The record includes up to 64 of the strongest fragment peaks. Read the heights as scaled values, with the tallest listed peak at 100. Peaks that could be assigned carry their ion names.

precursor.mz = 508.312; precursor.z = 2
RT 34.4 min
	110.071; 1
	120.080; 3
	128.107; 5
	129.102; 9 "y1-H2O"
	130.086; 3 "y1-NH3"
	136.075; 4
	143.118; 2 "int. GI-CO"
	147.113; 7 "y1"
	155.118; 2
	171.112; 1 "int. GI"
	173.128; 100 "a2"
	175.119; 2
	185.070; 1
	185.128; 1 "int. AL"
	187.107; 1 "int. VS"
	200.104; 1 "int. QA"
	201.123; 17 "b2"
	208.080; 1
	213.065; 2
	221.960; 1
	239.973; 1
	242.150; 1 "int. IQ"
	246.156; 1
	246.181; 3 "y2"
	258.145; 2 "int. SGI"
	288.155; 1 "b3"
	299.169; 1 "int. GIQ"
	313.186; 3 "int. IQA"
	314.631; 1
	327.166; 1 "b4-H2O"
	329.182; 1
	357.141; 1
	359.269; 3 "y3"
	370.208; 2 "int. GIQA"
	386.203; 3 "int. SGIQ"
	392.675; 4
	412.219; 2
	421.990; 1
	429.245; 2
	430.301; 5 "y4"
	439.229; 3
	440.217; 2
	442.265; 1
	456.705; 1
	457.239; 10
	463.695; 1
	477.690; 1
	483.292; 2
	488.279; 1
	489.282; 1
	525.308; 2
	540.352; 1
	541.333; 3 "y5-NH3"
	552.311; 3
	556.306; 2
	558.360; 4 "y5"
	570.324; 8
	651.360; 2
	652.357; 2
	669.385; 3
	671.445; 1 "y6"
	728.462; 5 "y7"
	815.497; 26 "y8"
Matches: {"TVSGIQALVK": "99%"}
Calculated monoisotopic mass: 1014.6073 Da | Intensity explained: 71% | Bonds covered: 8 of 9 | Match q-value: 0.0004 | Cleavage: one end was not made by the enzyme | Order taken from the database: T1-V2

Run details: Proteins were proteolysed with trypsin. Tandem mass spectra were obtained on Q Exactive by means of HCD fragmentation.